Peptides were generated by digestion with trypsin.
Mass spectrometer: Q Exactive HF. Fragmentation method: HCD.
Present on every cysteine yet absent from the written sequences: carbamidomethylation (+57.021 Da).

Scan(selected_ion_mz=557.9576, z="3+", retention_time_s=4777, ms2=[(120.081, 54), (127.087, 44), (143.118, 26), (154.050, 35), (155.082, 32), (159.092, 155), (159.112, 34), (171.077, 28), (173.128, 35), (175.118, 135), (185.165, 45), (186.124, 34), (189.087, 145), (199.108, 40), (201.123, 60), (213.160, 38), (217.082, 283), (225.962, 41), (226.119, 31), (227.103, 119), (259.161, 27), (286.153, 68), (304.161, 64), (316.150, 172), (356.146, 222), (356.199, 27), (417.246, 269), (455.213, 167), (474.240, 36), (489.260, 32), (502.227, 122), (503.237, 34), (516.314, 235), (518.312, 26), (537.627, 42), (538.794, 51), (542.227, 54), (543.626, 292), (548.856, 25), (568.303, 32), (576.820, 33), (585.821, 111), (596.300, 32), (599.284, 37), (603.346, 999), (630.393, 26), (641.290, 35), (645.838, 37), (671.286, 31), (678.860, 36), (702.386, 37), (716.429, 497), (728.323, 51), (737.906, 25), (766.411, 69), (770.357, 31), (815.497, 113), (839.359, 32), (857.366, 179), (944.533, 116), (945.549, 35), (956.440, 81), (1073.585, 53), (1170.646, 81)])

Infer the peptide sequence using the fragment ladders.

Neutral mass 1670.851 Da (precursor m/z 557.9576, 3+).

Beginning at water plus a proton (19.018), read the y ions from the C-terminus:
y1 175.118: +156.100 = R
y2 304.161: +129.043 = E
y3 417.246: +113.085 = L/I
y4 516.314: +99.068 = V
y5 603.346: +87.032 = S
y6 716.429: +113.083 = L/I
y7 815.497: +99.068 = V
y8 944.533: +129.036 = E
y9 1073.585: +129.052 = E
Last y ion to MH+: 598.27 = an unassigned stretch

b series from the N-terminal end, starting value H+ (1.007):
b2 217.082: +216.075 = a gap consistent with D + T, or E + S
b3 316.150: +99.068 = V
b4 502.227: +186.077 = W
b5 599.284: +97.057 = P
b6 728.323: +129.039 = E
b7 857.366: +129.043 = E
b8 956.440: +99.074 = V

Together the steps give <gap 216.075>VWPEEVLSVLER, with each open stretch written as its mass. L stands for leucine or isoleucine, which have the same mass.

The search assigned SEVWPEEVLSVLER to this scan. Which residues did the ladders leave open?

216.075 = SE (calculated 216.075)
Its calculated mass is 1670.852 Da, and the precursor gives 1670.851.

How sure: firm, 99%
Annotated peaks: 175.118 y1; 304.161 y2; 417.246 y3; 516.314 y4; 603.346 y5; 716.429 y6; 815.497 y7; 944.533 y8; 1073.585 y9; 585.821 y10^2; 678.860 y11^2; 217.082 b2; 316.150 b3; 502.227 b4; 599.284 b5; 728.323 b6; 857.366 b7; 956.440 b8; 286.153 y2-H2O; 576.820 y10-H2O^2; 839.359 b7-H2O; 189.087 a2; 173.128 internal LS-CO; 185.165 internal VL-CO; 199.108 internal PE-CO; 201.123 internal LS; 213.160 internal VL; 227.103 internal PE; 356.146 internal PEE; 455.213 internal PEEV; 542.227 internal WPEE; 159.092 immonium W